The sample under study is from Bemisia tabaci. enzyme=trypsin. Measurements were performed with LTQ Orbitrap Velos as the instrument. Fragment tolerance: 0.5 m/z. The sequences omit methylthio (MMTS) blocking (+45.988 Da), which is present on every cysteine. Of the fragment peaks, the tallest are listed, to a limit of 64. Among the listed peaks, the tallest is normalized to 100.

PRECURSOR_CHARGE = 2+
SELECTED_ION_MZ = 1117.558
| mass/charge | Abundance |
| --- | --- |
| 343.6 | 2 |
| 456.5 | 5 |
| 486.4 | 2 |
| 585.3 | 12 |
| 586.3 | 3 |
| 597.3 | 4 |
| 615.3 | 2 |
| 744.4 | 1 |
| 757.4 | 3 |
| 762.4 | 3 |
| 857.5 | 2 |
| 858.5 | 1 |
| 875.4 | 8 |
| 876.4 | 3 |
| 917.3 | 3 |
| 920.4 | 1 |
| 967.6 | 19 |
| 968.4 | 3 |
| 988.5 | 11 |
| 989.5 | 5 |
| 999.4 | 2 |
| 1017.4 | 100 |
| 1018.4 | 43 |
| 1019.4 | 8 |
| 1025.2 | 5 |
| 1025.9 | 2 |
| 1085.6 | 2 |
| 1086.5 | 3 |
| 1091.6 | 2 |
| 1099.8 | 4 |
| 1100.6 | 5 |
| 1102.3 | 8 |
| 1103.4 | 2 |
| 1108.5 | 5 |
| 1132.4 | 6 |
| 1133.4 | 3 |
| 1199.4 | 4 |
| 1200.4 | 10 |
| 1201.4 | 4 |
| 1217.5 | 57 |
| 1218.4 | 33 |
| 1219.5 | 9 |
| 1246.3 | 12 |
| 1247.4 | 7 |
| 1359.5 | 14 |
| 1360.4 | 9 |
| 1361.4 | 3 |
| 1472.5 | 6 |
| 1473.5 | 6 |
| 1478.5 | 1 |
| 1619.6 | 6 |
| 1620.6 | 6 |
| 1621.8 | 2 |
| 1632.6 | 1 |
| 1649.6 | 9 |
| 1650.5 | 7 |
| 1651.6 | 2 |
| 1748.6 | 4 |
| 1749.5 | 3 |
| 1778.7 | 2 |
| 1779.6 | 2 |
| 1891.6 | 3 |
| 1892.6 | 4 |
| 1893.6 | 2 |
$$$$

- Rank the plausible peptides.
  GKDGKEFLLNDPYGDELPAR
Assignment confidence: 0.99

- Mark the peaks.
  585.3 [y5] | 757.4 [y7] | 920.4 [y8] | 1017.4 [y9] | 1132.4 [y10] | 1246.3 [y11] | 1359.5 [y12] | 1472.5 [y13] | 1619.6 [y14] | 1748.6 [y15] | 967.6 [y17(2+)] | 615.3 [b6] | 762.4 [b7] | 875.4 [b8] | 988.5 [b9] | 1102.3 [b10] | 1217.5 [b11] | 1649.6 [b15] | 1778.7 [b16] | 1891.6 [b17] | 999.4 [y9-H2O] | 597.3 [b6-H2O] | 857.5 [b8-H2O] | 1199.4 [b11-H2O] | 1200.4 [b11-NH3] | 1632.6 [b15-NH3] | 1108.5 [prec-H2O(2+)] | 586.3 [y5 iso1] | 858.5 [b8-H2O iso1] | 876.4 [b8 iso1] | 989.5 [b9 iso1] | 1018.4 [y9 iso1] | 1103.4 [b10 iso1] | 1133.4 [y10 iso1] | 1201.4 [b11-NH3 iso1] | 1218.4 [b11 iso1] | 1247.4 [y11 iso1] | 1360.4 [y12 iso1] | 1473.5 [y13 iso1] | 1620.6 [y14 iso1] | 1650.5 [b15 iso1] | 1749.5 [y15 iso1] | 1779.6 [b16 iso1] | 1892.6 [b17 iso1]

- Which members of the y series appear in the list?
  y5, y7, y8, y9, y10, y11, y12, y13, y14, y15 and y17.

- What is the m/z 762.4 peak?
  It is b7 at m/z 762.4: the first 7 residues (GKDGKEF), charge 1+.

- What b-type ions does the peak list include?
  b6, b7, b8, b9, b10, b11, b15, b16 and b17.

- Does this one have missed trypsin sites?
  After K2 and K5; 2 in total.